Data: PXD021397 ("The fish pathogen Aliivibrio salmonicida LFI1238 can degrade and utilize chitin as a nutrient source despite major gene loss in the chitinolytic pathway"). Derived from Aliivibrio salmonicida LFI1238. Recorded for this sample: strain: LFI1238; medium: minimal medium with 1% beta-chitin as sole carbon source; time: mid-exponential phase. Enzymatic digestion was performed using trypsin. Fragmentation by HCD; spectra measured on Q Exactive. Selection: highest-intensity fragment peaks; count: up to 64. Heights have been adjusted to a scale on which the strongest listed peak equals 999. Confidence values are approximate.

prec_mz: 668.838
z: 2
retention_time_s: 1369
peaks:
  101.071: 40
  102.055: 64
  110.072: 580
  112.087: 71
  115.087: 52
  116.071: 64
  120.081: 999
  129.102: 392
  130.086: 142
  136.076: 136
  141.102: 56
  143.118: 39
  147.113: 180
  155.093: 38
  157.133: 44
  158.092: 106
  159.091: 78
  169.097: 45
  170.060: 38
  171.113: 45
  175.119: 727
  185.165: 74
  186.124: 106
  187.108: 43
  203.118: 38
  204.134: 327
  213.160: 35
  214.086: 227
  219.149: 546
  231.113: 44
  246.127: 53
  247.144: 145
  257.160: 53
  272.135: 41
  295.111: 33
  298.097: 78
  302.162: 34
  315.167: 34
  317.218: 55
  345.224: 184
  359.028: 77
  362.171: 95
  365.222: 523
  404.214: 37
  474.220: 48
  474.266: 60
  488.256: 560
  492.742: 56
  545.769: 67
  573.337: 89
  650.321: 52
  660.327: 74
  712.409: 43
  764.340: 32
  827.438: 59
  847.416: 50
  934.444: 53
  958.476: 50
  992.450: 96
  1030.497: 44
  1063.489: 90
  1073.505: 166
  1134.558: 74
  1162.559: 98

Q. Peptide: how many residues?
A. Its length is 11 residues.

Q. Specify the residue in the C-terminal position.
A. That is arginine (R).

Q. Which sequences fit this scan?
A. FVDMDRVEAVR, 99%

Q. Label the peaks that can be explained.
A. 120.081 (imm(F)), 175.119 (y1), 488.256 (y8++), 219.149 (a2), 365.222 (y6++), 345.224 (y3), 1073.505 (y9-NH3), 247.144 (b2), 158.092 (y1-NH3), 1162.559 (b10), 992.450 (b8), 362.171 (b3), 1063.489 (b9), 573.337 (y5), 1134.558 (a10), 660.327 (precursor-NH3++), 112.087 (imm(R-NH3)), 545.769 (y9++), 102.055 (imm(E)), 474.266 (y4), 827.438 (y7-NH3), 257.160 (y2-NH3), 958.476 (y8-NH3), 171.113 (internal-AV), 712.409 (y6-NH3), 272.135 (internal-DR), 143.118 (internal-AV-CO), 764.340 (b6)

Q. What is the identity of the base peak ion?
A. m/z 120.081 is due to imm(F), that is, the immonium ion of phenylalanine.

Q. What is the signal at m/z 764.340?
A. It is b6 at m/z 764.340: the first 6 residues (FVDMDR), charge 1+.

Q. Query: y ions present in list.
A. y1, y3, y4, y5, y6, y8 and y9.

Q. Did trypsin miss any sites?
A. The number of missed sites is 1: after R6.